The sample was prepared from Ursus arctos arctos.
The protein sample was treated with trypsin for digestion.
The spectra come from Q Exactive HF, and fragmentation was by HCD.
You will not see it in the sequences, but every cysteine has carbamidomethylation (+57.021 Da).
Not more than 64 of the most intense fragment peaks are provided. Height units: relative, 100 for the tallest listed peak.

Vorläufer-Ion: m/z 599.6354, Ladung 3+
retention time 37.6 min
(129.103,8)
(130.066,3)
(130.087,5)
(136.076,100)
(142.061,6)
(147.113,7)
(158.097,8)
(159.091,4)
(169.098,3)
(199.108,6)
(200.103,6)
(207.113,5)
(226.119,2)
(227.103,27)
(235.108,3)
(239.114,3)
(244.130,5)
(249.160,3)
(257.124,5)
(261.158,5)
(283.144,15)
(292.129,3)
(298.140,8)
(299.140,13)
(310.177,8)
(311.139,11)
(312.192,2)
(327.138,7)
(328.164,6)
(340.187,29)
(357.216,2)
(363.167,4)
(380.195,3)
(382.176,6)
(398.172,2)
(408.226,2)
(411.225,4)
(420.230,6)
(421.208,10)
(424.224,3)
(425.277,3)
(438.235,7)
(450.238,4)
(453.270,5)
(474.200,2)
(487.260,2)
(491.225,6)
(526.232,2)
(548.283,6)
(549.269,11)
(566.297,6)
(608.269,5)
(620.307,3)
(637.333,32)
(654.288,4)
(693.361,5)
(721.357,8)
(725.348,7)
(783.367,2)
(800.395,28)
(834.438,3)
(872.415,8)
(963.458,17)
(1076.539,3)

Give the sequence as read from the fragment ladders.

The neutral mass is 1795.884 Da for the 3+ precursor at m/z 599.6354.

y-ion series, C-terminus onward, starting at 19.018 (water plus a proton):
y1 147.113: +128.095 = K
y2 310.177: +163.064 = Y
y3 438.235: +128.058 = Q
y4 566.297: +128.062 = Q
y5 637.333: +71.036 = A
y6 800.395: +163.062 = Y
y7 963.458: +163.063 = Y
y8 1076.539: +113.081 = L/I
Step from the last y ion to MH+: 720.35 = a stretch that the mass alone does not identify

b ladder as read from the N-terminus, with a proton (1.007) as the base:
b2 311.139: +310.132 = tentatively F + Y, order unknown
b3 382.176: +71.037 = A
b5 608.269: +226.093 = tentatively E + P, order unknown
b6 721.357: +113.088 = L/I
b7 834.438: +113.081 = L/I

From these steps alone: {310.132}A{226.093}LLYYAQQYK. Any L could be I.

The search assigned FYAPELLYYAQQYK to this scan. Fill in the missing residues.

Gap 310.132 -> FY (310.132)
Gap 226.093 -> PE (226.095)
The whole peptide comes to 1795.882 Da, against 1795.884 measured.

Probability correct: 0.99
Peak assignments:
147.11 → y1
310.18 → y2
438.24 → y3
566.30 → y4
637.33 → y5
800.40 → y6
963.46 → y7
1076.54 → y8
311.14 → b2
382.18 → b3
608.27 → b5
721.36 → b6
834.44 → b7
129.10 → y1-H2O
130.09 → y1-NH3
421.21 → y3-NH3
548.28 → y4-H2O
549.27 → y4-NH3
620.31 → y5-NH3
783.37 → y6-NH3
283.14 → a2
693.36 → a6
169.10 → internal AP
199.11 → internal PE-CO
200.10 → internal AQ
207.11 → internal YA-CO
227.10 → internal PE
235.11 → internal YA
257.12 → internal QQ
292.13 → internal QY
298.14 → internal APE
328.16 → internal AQQ
340.19 → internal PEL
363.17 → internal YAQ
398.17 → internal YYA
411.23 → internal APEL
453.27 → internal PELL
491.23 → internal YAQQ
526.23 → internal YYAQ
136.08 → Imm-Y